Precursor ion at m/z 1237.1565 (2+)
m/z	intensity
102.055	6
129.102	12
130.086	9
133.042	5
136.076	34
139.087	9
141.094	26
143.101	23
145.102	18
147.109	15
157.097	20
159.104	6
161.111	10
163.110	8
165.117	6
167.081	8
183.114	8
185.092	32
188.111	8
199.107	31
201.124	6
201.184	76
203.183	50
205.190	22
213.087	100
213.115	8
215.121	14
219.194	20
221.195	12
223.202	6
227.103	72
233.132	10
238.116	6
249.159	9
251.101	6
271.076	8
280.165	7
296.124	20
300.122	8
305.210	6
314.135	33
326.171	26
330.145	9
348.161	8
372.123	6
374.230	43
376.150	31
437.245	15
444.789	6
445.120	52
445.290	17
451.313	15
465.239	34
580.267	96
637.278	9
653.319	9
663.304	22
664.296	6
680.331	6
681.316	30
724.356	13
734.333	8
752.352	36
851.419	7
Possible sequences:
- [iTRAQ8plex]-C[Carbamidomethyl]DTAVGTPDYISPEVLK[iTRAQ8plex], probability 90%
Mods: an iTRAQ 8-plex tag on the N-terminus, carbamidomethylation on C1 and an iTRAQ 8-plex tag on K17
Monoisotopic mass: 2472.3032 Da
Intensity explained: 34%
Cleavages seen: 6 of 16
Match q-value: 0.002
Precursor neutral mass: 2472.298 Da
Order not shown by the fragments: G6-L16
Assigned peaks: 580.267 is b2 | 752.352 is b4 | 465.239 is b1 | 136.076 is Imm-Y | 314.135 is int(TPD) | 376.150 is int(PDY) | 681.316 is b3 | 326.171 is int(PEV) | 663.304 is b3-H2O | 296.124 is int(TPD-H2O) | 437.245 is a1 | 451.313 is y1 | 724.356 is a4 | 653.319 is a3 | 734.333 is b4-H2O | 851.419 is b5 | 102.055 is Imm-E | 305.210 is intact tag | 133.042 is Imm-C(cam)

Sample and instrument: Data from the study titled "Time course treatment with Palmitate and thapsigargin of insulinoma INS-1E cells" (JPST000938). The material is from Rattus rattus. Conditions of this sample: material: INS-1E insulinoma cells; strain: INS-1E. The proteins underwent trypsin digestion. Instrument: LTQ Orbitrap Velos (fragmentation by HCD).